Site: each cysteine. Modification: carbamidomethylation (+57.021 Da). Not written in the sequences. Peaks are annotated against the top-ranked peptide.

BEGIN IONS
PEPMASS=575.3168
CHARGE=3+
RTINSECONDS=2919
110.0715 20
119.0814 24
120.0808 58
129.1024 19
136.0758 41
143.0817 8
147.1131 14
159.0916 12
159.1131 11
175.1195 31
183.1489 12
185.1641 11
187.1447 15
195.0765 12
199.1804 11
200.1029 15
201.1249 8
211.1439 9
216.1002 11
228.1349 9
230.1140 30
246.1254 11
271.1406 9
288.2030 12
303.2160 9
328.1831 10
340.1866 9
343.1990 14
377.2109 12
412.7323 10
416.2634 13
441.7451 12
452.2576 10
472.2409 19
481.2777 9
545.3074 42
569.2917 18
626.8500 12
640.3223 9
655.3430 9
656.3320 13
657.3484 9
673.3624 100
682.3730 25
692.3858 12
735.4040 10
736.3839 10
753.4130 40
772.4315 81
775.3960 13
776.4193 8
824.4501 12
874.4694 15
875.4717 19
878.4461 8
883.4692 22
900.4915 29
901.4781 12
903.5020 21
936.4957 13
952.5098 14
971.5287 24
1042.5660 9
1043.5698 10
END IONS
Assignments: 175.1195 is y_1, 288.2030 is y_2, 416.2634 is y_3, 545.3074 is y_4, 673.3624 is y_5, 772.4315 is y_6, 900.4915 is y_7, 971.5287 is y_8, 1042.5660 is y_9, 626.8500 is y_11++, 230.1140 is b_2, 343.1990 is b_3, 472.2409 is b_4, 569.2917 is b_5, 682.3730 is b_6, 753.4130 is b_7, 824.4501 is b_8, 952.5098 is b_9, 656.3320 is y_5-NH3, 328.1831 is y_5-H2O++, 883.4692 is y_7-NH3, 441.7451 is y_7-H2O++, 735.4040 is b_7-H2O, 736.3839 is b_7-NH3, 143.0817 is internal AA, 183.1489 is internal PL-CO, 200.1029 is internal AQ, 211.1439 is internal PL, 228.1349 is internal QV, 271.1406 is internal AAQ, 340.1866 is internal LEP, 481.2777 is internal PLAAQ, 1043.5698 is y_9 isotope
Peptide: TQLEPLAAQVQEQLR
Posterior probability: 99%
Next best: n/a
Modified residues: none; Molecular formula: C74H126N22O25; Calculated mass: 1722.9264 Da; Error: +1.2 ppm; Bond coverage: 13 of 14; From protein: Putative type-4 ice-structuring protein-like (LOC118291851, A0A2U9CZM5); Order not fixed by the main ion series: T1-Q2

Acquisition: In terms of species, the sample is from Scophthalmus maximus. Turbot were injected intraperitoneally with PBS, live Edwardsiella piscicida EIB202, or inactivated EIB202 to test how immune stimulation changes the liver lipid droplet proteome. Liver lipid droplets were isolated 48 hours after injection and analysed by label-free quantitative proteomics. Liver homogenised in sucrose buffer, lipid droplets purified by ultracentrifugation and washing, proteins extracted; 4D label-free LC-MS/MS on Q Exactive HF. Peptides were generated by digestion with trypsin. The instrument in this experiment was Q Exactive HF; ions were fragmented by HCD.